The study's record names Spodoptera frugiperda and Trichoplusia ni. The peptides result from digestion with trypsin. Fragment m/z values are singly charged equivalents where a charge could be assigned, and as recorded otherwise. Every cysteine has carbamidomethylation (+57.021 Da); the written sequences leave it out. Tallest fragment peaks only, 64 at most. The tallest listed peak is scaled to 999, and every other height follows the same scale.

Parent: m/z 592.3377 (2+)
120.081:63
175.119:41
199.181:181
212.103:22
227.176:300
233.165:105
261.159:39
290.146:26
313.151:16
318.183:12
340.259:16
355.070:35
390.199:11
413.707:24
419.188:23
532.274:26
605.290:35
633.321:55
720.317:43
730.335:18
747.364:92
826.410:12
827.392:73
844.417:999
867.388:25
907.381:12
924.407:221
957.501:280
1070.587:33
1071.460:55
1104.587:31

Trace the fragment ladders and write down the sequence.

Precursor at m/z 592.3377 and 2+, hence neutral mass 1182.661 Da.

We read the y series from the C-terminus, starting from water plus a proton (19.018):
y1 175.119: +156.101 = R
y2 290.146: +115.027 = D
y3 419.188: +129.042 = E
y4 532.274: +113.086 = L/I
y5 633.321: +101.047 = T
y6 747.364: +114.043 = N
y7 844.417: +97.053 = P
y8 957.501: +113.084 = L/I
y9 1070.587: +113.086 = L/I
From: last y ion; to: whole peptide (MH+); difference: 113.08 = L/I

b ladder (N-terminus first), start = proton (1.007):
b2 227.176: +226.169 = a gap consistent with L/I + L/I
b3 340.259: +113.083 = L/I

Spectrum assigned to ILLPNTIEDR (calc. 1182.661 Da). Telling L from I takes more than these masses.

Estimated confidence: almost certain, 99%
Explained peaks:
  844.42 y7
  227.18 b2
  957.50 y8
  199.18 a2
  747.36 y6
  827.39 y7-17
  633.32 y5
  175.12 y1
  1070.59 y9
  532.27 y4
  290.15 y2
  413.71 y7-18^2+
  419.19 y3
  212.10 PN internal
  730.34 y6-17
  313.15 PNT internal
  340.26 b3
  826.41 y7-18